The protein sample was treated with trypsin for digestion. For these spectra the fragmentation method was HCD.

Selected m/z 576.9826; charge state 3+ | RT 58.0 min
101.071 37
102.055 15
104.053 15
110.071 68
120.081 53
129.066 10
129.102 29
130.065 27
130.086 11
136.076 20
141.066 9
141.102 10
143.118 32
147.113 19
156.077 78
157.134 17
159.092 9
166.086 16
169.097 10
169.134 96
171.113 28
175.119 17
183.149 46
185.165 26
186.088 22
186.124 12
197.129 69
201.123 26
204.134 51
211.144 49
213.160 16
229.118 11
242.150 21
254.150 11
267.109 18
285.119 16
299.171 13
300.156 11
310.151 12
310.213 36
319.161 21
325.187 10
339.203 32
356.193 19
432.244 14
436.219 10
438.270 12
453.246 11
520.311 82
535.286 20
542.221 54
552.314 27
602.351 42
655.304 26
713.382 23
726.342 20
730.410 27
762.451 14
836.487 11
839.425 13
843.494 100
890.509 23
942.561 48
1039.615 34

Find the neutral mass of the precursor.
1727.926 Da, from (m/z − 1.00728) × 3.

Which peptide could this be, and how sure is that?
1. LGANPVPLQLAIGAEEH (prob. 0.99)

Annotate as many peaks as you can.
{"156.077": "y1+", "285.119": "y2+", "542.221": "y5+", "655.304": "y6+", "726.342": "y7+", "839.425": "y8+", "171.113": "b2+", "242.150": "b3+", "356.193": "b4+", "453.246": "b5+", "552.314": "b6+", "762.451": "b8+", "890.509": "b9+", "267.109": "y2-H2O+", "436.219": "b5-NH3+", "535.286": "b6-NH3+", "143.118": "a2+", "310.213": "VPL internal", "339.203": "PLQ internal", "438.270": "VPLQ internal", "101.071": "immonium Q", "102.055": "immonium E", "110.071": "immonium H"}